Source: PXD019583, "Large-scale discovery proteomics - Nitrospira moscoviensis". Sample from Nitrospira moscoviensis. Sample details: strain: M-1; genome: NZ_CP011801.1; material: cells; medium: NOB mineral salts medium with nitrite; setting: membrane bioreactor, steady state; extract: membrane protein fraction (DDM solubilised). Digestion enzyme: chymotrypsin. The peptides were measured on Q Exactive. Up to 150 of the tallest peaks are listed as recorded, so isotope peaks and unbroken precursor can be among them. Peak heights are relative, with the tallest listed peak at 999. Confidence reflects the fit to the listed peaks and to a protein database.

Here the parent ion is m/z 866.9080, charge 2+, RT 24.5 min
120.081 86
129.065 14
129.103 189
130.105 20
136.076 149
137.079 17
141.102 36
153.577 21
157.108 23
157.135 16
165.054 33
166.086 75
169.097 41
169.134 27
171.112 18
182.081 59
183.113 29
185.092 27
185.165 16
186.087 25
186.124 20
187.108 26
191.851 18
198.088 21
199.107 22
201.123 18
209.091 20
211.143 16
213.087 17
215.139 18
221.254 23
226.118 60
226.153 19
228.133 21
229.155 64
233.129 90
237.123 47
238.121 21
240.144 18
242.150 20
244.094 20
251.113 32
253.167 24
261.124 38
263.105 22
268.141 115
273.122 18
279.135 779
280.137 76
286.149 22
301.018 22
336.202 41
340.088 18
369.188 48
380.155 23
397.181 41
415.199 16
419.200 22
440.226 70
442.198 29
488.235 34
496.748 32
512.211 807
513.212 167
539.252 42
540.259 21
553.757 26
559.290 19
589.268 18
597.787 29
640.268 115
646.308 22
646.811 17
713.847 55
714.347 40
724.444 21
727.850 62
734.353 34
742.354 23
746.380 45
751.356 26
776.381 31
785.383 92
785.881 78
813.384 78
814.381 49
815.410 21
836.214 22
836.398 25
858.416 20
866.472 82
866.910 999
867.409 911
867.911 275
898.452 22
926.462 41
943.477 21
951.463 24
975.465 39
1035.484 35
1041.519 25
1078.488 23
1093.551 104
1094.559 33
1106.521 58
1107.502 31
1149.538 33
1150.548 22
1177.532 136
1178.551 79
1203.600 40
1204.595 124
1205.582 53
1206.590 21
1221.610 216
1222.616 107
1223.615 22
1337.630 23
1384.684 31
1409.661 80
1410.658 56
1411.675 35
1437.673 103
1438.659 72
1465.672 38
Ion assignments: 182.081 y1 +Y, 279.135 y2 +P, 442.198 y3 +Y, 539.252 y4 +P, 1093.551 y9, 1221.610 y10 +Q, 1465.672 y12 +ED, 268.141 b2 +[Gln->pyro-Glu]-QR, 397.181 b3 +E, 512.211 b4 +D, 640.268 b5 +Q, 836.398 b7 +PV, 496.748 b8^2 +R, 597.787 b10^2 +MA, 646.308 b11^2 +P, 727.850 b12^2 +Y, 776.381 b13^2 +P, 261.124 y2-H2O, 1204.595 y10-NH3, 251.113 b2-NH3, 380.155 b3-NH3, 975.465 b8-NH3, 488.235 b8-NH3^2, 1106.521 b9-NH3, 553.757 b9-NH3^2, 1177.532 b10-NH3, 589.268 b10-NH3^2, 1437.673 b12-NH3, 240.144 a2, 369.188 a3, 866.910 parent^2, 141.102 internal AP-CO, 169.097 internal AP, 226.118 internal QP, 244.094 internal DQ, 286.149 internal RE, 136.076 imm Y, 137.079 imm Y M+1, 280.137 y2 M+1, 513.212 b4 M+1, 540.259 y4 M+1, 646.811 b11^2 M+1, 867.409 parent^2 M+1, 867.911 parent^2 M+2, 1094.559 y9 M+1, 1222.616 y10 M+1, 1223.615 y10 M+2
Peptide candidates:
#1 [Gln->pyro-Glu]-QREDQPVRMAPYPY (prob. 0.99)
Elemental formula: C77H113N21O23S
Calculated monoisotopic mass: 1731.8039 Da
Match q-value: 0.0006
Source protein: Putative Outer membrane lipoprotein Slp (NITMOv2_0556, A0A0K2G8S3)
Location: 146-159
Residues whose order the peaks leave open: Q1-R2, P6-V7, M9-A10